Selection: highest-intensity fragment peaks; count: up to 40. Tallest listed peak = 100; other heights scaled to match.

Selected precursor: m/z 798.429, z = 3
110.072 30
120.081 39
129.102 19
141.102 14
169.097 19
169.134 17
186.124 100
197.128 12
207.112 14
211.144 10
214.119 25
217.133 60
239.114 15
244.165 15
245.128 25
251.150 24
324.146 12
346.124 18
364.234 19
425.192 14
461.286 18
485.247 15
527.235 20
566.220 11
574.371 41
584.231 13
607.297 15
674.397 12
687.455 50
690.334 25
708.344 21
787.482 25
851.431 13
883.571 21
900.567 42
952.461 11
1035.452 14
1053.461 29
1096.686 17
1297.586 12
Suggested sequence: NVPILHLIPVPFPSVWHTPDD
Certainty: 90%
Close rivals: nothing close
Modifications: none
Theoretical neutral mass: 2392.2580 Da
Share of listed intensity explained: 84%
Bond coverage: 8 of 20
Termini: one end was not made by the enzyme
Stretches of unproven order: N1-V2, P3-H6, P9-V10, P11-F12, P13-W16, H17-T18, P19-D21
Ions assigned: imm H 110.072; imm F 120.081; int(VP-CO) 169.134; a2 186.124; int(VP) 197.128; int(PI) 211.144; b2 214.119; int(PF-CO) 217.133; int(HT) 239.114; int(PF) 245.128; int(LH) 251.150; int(WH) 324.146; y3 346.124; int(ILH) 364.234; int(WHT) 425.192; int(PILH) 461.286; y9²⁺ 527.235; y5-H2O 566.220; int(PILHL) 574.371; y5 584.231; int(PSVWH) 607.297; b6 674.397; int(PILHLI) 687.455; int(PSVWHT) 708.344; b7 787.482; y15-H2O²⁺ 851.431; b8 900.567; y9-H2O 1035.452; y9 1053.461; b10 1096.686; y11 1297.586

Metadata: Taxon: Drosophila melanogaster. The sample was digested using trypsin. Mass spectrometer: Q Exactive. Fragmentation method: HCD.